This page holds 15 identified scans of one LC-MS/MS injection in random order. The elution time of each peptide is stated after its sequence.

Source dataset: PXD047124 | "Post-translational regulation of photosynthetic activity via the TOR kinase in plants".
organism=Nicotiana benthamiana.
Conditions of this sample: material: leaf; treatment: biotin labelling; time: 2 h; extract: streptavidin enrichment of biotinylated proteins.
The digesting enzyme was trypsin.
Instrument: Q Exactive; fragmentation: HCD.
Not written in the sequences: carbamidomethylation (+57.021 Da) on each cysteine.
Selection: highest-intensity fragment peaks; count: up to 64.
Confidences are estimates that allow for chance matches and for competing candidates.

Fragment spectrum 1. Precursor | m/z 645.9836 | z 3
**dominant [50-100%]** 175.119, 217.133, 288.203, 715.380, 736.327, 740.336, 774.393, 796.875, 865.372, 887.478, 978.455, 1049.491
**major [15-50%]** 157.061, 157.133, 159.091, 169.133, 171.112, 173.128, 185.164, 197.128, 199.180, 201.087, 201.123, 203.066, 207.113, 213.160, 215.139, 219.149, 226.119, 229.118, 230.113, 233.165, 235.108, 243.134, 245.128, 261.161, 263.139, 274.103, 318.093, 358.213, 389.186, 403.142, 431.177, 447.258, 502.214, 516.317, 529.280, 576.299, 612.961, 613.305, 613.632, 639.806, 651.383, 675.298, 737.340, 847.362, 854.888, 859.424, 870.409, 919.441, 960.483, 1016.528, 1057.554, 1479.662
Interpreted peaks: y4 447.258, y5 576.299, y6 736.327, y7 865.372, y8 978.455, y9 1049.491, y13 1479.662, y13^2+ 740.336, y14^2+ 796.875, y15^2+ 870.409, y16^3+ 612.961, b2 197.128, y7-H2O 847.362, a2 169.133, internal SDD 318.093, internal PFI 358.213, internal ISDD 431.177, internal PFISDD 675.298
Best candidate: VPFISDDLALECEGKDK (firm, 99%)
RT: 36.5 min

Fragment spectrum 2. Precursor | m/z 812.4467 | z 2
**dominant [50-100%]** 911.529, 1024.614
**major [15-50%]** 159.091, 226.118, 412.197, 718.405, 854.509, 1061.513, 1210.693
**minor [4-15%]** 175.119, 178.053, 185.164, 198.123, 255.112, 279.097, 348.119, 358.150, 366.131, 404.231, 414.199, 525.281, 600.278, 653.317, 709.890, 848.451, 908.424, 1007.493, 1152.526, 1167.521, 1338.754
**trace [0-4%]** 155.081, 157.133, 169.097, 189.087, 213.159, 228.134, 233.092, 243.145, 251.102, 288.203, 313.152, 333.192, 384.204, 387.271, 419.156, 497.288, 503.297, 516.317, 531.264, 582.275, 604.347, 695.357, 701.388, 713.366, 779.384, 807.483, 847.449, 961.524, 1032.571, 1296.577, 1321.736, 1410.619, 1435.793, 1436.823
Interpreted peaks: y1 175.119, y2 288.203, y3 387.271, y4 516.317, y7 854.509, y8 911.529, y9 1024.614, y10 1210.693, y11 1338.754, y12 1435.793, y12^2+ 718.405, b2 189.087, b4 414.199, b5 600.278, b6 713.366, y11-NH3 1321.736, y12-NH3^2+ 709.890, b6-H2O 695.357, internal GP 155.081, internal VI-CO 185.164, internal PQ-CO 198.123, internal VI 213.159, internal PQ 226.118, internal SPQ 313.152, internal PQW 412.197, internal PQWL 525.281, imm W 159.091
Best candidate: TSPQWLGPQIEVIR (firm, 99%)
RT: 40.2 min

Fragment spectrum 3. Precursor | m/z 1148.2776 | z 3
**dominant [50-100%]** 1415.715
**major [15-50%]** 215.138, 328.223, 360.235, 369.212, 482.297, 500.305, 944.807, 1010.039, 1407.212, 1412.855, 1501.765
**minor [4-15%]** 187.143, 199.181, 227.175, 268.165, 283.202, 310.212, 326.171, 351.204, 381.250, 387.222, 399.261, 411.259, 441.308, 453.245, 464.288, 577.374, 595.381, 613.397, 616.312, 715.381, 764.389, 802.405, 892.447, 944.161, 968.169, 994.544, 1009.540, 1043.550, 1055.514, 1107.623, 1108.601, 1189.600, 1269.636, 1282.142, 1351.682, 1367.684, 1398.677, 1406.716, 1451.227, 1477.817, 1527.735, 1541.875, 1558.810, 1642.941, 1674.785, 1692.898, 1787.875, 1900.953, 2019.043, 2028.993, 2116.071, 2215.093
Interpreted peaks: y3 360.235, y7 764.389, y8 892.447, y9 1055.514, y11 1269.636, y12 1398.677, y13 1527.735, y14 1674.785, y15 1787.875, y16 1900.953, y18 2028.993, y19 2116.071, y20 2215.093, y21^2+ 1189.600, y23^2+ 1282.142, y26^2+ 1415.715, y27^2+ 1451.227, y28^2+ 1501.765, b2 215.138, b3 328.223, b4 441.308, b6 613.397, y26-H2O^2+ 1406.716, y26-NH3^2+ 1407.212, b3-H2O 310.212, b6-H2O 595.381, a2 187.143, internal LL-CO 199.181, internal LL 227.175, internal PGL 268.165, internal LITA 399.261, internal PGLGQ 453.245, internal PGLGQY 616.312
Best candidate: TLLITAPGLGQYVSGAILFEETLYQSTTDGRK (firm, 99%)
RT: 62.6 min

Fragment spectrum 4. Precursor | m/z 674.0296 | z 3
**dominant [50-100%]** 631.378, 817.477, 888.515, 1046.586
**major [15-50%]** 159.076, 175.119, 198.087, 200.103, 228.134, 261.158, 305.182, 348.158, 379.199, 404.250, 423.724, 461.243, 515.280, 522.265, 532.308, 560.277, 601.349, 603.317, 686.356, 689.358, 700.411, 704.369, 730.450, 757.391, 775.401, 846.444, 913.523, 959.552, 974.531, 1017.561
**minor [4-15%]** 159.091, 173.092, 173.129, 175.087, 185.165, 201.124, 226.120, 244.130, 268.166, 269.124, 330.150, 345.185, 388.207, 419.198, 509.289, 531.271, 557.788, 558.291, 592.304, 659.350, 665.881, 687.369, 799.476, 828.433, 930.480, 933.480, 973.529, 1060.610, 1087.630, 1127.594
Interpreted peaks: y3 305.182, y4 404.250, y5 532.308, y6 631.378, y7 730.450, y8 817.477, y9 888.515, y10 959.552, y11 1046.586, b2 201.124, b7 704.369, b8 775.401, b9 846.444, y5-NH3 515.280, y8-H2O 799.476, b7-H2O 686.356, b8-H2O 757.391, b9-H2O 828.433, a2 173.129, internal SA 159.076, internal AT 173.092, internal AQ 200.103, internal VQ 228.134
Best candidate: LSMIATSAAQSAASVVQVGTK (firm, 99%)
RT: 38.8 min

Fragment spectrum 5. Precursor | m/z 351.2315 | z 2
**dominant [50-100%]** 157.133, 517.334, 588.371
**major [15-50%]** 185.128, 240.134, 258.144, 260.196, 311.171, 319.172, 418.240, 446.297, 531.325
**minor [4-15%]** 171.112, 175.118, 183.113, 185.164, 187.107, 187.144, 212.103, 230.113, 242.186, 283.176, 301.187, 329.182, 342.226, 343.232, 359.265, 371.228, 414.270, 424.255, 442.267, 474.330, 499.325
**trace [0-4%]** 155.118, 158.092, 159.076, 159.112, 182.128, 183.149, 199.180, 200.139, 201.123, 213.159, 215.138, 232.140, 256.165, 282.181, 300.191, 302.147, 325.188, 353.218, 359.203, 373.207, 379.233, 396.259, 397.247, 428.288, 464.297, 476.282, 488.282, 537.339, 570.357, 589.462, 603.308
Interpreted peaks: y2 260.196, y3 359.265, y4 446.297, y5 517.334, y6 588.371, b2 185.128, b3 256.165, b5 442.267, y2-H2O 242.186, y4-H2O 428.288, y4-NH3^2+ 215.138, y5-H2O 499.325, y6-H2O 570.357, b4-H2O 325.188, b5-H2O 424.255, b6-H2O 537.339, a2 157.133, a5 414.270, parent-H2O^2+ 342.226, internal AS 159.076, internal SV-CO 159.112, internal VL-CO 185.164, internal SV 187.107, internal AAS-H2O 212.103, internal VL 213.159, internal AAS 230.113, internal ASV-H2O 240.134, internal ASV 258.144, internal SVL-H2O 282.181, internal SVL 300.191, internal AASV 329.182, internal ASVL 371.228
Best candidate: LAASVLK (firm, 99%)
RT: 18.0 min

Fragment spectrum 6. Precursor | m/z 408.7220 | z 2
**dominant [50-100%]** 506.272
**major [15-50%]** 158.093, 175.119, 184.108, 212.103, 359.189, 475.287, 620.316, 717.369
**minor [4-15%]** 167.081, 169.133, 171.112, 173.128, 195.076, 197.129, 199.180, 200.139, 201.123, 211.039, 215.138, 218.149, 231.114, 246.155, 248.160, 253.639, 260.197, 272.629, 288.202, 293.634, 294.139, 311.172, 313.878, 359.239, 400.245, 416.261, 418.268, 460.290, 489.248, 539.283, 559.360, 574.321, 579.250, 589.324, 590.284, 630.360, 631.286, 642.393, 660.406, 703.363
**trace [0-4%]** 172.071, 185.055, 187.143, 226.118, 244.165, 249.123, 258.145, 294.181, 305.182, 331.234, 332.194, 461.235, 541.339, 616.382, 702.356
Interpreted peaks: y1 175.119, y4 506.272, y4^2+ 253.639, y5 620.316, y6 717.369, y6^2+ 359.189, b2 197.129, b3 311.172, y1-NH3 158.093, y4-NH3 489.248, a2 169.133, internal PN-CO 184.108, internal PN 212.103
Best candidate: VPNPAYR (good, 85%)
RT: 14.5 min

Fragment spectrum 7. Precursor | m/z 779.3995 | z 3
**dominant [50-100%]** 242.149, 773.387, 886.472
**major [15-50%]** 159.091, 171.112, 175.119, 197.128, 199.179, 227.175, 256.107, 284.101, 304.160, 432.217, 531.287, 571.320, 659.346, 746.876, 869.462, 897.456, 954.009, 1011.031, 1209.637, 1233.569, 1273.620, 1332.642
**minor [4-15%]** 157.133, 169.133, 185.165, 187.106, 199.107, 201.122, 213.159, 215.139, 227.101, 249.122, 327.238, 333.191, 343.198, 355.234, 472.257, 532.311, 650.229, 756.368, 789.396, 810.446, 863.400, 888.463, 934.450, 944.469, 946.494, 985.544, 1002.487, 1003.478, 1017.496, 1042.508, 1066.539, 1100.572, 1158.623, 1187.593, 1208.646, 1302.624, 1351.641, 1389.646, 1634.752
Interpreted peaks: y1 175.119, y2 304.160, y3 432.217, y4 531.287, y5 659.346, y6 773.387, y7 886.472, y8 985.544, y9 1100.572, y10 1187.593, y11 1302.624, y12 1389.646, y15 1634.752, b2 171.112, b3 242.149, b4 355.234, b14 1351.641, y6-NH3 756.368, a4 327.238, internal VL-CO 185.165, internal VS 187.106, internal IT-H2O 197.128, internal VL 213.159, internal IT 215.139, internal TF 249.122
Best candidate: GLAITFVSSASDSDVLNQVQER (firm, 99%)
RT: 43.9 min

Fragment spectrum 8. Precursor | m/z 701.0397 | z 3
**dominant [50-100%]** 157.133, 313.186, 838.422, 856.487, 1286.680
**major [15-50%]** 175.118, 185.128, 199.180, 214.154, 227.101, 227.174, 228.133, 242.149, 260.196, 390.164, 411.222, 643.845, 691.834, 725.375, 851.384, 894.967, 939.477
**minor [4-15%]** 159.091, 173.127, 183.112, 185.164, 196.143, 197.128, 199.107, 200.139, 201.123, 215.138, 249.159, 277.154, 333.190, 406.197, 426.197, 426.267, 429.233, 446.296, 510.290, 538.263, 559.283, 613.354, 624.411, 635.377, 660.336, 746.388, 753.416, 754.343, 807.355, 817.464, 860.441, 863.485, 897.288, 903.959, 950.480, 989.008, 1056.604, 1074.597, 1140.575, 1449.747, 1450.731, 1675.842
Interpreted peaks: y2 260.196, y4 446.296, y7 817.464, y9 1074.597, y11 1286.680, y11^2+ 643.845, y12 1449.747, y12^2+ 725.375, y14 1675.842, y14^2+ 838.422, y15^2+ 894.967, b2 185.128, b3 313.186, b4 426.267, y4-NH3^2+ 215.138, y16-NH3^2+ 950.480, a2 157.133, internal PE-CO 199.107, internal LQ-CO 214.154, internal PE 227.101, internal LQ 242.149, internal PEY 390.164, internal LESV 429.233
Best candidate: ALQLPEYPDEKELESVLK (firm, 99%)
RT: 44.0 min

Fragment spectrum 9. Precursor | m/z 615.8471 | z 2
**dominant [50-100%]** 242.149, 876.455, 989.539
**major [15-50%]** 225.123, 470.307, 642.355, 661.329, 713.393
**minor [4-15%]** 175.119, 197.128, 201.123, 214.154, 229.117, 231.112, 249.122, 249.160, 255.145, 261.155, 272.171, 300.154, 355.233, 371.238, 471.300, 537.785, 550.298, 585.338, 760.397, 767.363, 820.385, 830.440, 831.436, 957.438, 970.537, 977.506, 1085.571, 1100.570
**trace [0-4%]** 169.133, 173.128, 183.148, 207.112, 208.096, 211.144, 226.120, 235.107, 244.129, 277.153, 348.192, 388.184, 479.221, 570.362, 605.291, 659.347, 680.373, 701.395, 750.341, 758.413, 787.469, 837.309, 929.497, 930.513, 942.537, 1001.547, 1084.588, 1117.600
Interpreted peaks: y1 175.119, y2 272.171, y3 371.238, y4 470.307, y5 585.338, y6 642.355, y7 713.393, y8 876.455, y9 989.539, y10 1117.600, b2 242.149, b3 355.233, y2-NH3 255.145, y7-H2O^2+ 348.192, y10-NH3 1100.570, y10-H2O^2+ 550.298, b2-NH3 225.123, a2 214.154, internal VP-CO 169.133, internal VP 197.128, internal YA-CO 207.112, internal YA 235.107, internal IY-CO 249.160, internal IY 277.153
Best candidate: IQIYAGDVVPR (firm, 99%)
RT: 30.6 min

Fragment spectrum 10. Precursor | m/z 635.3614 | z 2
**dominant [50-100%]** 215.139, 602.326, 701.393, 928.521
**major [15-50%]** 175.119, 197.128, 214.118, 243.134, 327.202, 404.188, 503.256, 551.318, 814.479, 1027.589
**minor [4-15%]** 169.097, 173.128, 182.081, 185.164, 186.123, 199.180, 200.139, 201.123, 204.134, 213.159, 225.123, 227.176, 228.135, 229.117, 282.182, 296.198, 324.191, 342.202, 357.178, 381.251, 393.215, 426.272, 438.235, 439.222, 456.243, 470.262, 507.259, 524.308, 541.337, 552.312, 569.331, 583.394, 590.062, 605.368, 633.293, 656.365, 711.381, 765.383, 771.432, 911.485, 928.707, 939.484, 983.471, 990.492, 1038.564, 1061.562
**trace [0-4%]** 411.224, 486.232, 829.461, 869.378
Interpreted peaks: y1 175.119, y4 404.188, y5 503.256, y6 602.326, y7 701.393, y8 814.479, y9 928.521, y10 1027.589, b2 243.134, b3 342.202, b4 456.243, b5 569.331, y5-NH3 486.232, b2-H2O 225.123, b3-H2O 324.191, b4-H2O 438.235, b4-NH3 439.222, b5-H2O 551.318, a2 215.139, a5 541.337, internal LV-CO 185.164, internal VN-CO 186.123, internal NL-CO 200.139, internal LV 213.159, internal VN 214.118, internal NL 228.135, internal LVN 327.202, internal VNLV 426.272
Best candidate: ELVNLVVVGGDR (firm, 99%)
RT: 35.5 min

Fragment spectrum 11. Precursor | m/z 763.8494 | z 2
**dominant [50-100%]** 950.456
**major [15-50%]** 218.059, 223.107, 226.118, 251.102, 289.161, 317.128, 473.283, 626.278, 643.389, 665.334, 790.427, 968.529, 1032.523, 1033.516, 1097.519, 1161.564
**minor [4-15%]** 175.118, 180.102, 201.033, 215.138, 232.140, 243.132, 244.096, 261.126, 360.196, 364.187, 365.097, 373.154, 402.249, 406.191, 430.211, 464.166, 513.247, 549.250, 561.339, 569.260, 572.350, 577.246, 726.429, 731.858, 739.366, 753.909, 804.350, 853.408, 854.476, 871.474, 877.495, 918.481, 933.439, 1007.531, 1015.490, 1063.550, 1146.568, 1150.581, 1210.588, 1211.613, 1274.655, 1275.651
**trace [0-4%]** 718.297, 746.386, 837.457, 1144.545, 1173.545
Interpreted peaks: y4 406.191, y5 569.260, y6 626.278, y7 739.366, y8 853.408, y9 950.456, y10^2+ 549.250, y11 1210.588, b2 218.059, b3 317.128, b4 430.211, b5 577.246, y9-NH3 933.439, b5-CH4SO 513.247, internal VLM[Oxidation] 360.196
Best candidate: GCVLM[Oxidation]PNIGYGSDK (firm, 99%)
Apparently also in the isolation window: SYLENQM[Oxidation]AVALGGR (2+), giving y1 175.118, y2 232.140, b2 251.102, y3 289.161, b3 364.187, y5 473.283, y6 572.350, y7 643.389, y8 790.427, y9 918.481, y10 1032.523, y11 1161.564, y12 1274.655
RT: 27.3 min

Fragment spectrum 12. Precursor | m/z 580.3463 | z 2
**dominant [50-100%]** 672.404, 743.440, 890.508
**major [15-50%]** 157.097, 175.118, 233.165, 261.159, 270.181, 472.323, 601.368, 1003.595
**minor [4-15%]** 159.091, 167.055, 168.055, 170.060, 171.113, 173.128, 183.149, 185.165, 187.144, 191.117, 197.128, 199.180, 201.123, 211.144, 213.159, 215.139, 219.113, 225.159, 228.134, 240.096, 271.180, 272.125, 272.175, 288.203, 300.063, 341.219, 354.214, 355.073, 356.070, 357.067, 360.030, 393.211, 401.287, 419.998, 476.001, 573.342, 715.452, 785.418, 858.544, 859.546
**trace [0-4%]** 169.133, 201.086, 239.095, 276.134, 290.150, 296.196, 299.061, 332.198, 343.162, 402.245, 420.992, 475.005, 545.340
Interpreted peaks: y1 175.118, y2 288.203, y3 401.287, y4 472.323, y5 601.368, y6 672.404, y7 743.440, y8 890.508, y9 1003.595, b2 157.097, b3 270.181, y2-NH3 271.180, internal VL-CO 185.165, internal FA-CO 191.117, internal AE 201.086, internal VL 213.159, internal FA 219.113, internal LF-CO 233.165, internal LF 261.159, internal AAE 272.125, internal FAA 290.150, internal LFA 332.198, internal AAEA 343.162
Best candidate: GVLFAAEALLR (firm, 99%)
RT: 49.3 min

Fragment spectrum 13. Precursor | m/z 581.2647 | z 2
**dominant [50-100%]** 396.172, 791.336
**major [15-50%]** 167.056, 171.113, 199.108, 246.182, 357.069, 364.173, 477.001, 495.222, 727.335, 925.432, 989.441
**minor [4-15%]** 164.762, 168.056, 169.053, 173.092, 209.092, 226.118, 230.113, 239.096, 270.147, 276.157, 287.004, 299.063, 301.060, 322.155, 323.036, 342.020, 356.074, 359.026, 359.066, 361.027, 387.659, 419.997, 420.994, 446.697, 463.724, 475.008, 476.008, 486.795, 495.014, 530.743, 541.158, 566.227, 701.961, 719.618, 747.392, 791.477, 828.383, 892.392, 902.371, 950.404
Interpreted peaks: y2 322.155, y4 566.227, y6 791.336, y6^2+ 396.172, y7 892.392, y7^2+ 446.697, y8 989.441, y8^2+ 495.222, y9^2+ 530.743, b2 173.092, b3 270.147, y6-CH4SO 727.335, y6-CH4SO^2+ 364.173, y6-NH3^2+ 387.659, y7-CH4SO 828.383, internal PT-CO 171.113, internal PT 199.108, internal PQ 226.118
Best candidate: TAPTPQDEM[Oxidation]R (firm, 99%)
RT: 11.4 min

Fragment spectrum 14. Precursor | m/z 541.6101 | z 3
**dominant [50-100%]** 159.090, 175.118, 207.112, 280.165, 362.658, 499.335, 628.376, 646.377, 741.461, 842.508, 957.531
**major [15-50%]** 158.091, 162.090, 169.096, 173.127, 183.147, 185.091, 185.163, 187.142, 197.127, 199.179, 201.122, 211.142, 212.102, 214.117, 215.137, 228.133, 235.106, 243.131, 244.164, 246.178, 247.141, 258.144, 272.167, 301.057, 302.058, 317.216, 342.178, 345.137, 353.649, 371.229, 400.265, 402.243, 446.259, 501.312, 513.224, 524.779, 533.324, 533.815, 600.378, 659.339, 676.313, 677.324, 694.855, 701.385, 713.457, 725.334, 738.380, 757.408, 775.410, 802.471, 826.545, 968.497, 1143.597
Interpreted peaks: y2 244.164, y3 400.265, y4 499.335, y5 628.376, y6 741.461, y6^2+ 371.229, y7 842.508, y8 957.531, y9 1143.597, y12^2+ 694.855, y13^2+ 738.380, b2 235.106, a2 207.112, imm W 159.090
Best candidate: FSTGSWDTLEVRPK (firm, 99%)
RT: 32.2 min

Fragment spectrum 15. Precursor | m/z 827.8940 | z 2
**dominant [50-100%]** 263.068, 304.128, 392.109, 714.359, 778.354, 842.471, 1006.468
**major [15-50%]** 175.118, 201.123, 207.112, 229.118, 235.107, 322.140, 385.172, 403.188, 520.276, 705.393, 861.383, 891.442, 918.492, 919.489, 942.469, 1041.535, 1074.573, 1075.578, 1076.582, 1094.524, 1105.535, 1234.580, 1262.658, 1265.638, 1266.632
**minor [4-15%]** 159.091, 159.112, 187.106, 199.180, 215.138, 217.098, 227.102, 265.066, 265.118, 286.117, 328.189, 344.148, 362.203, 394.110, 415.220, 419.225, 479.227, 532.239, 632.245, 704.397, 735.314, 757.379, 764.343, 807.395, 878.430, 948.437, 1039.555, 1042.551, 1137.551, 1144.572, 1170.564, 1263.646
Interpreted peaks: y4 479.227, y7 778.354, y8 891.442, y9 1006.468, y10 1105.535, y11 1234.580, b2 235.107, b3 322.140, b7 764.343, y7-CH4SO 714.359, y9-CH4SO 942.469, y10-CH4SO 1041.535, b2-H2O 217.098, b3-H2O 304.128, b5-H2O 532.239, a2 207.112, internal SVEV 415.220
Best candidate: FSSVEVDLPAMM[Oxidation]GQK (good, 95%)
Apparently also in the isolation window: M[Oxidation]DEWGVDVALTGSQK (2+), giving b2 263.068, y3 362.203, b3 392.109, y4 419.225, y7 704.397, y9 918.492, y11 1074.573
RT: 34.7 min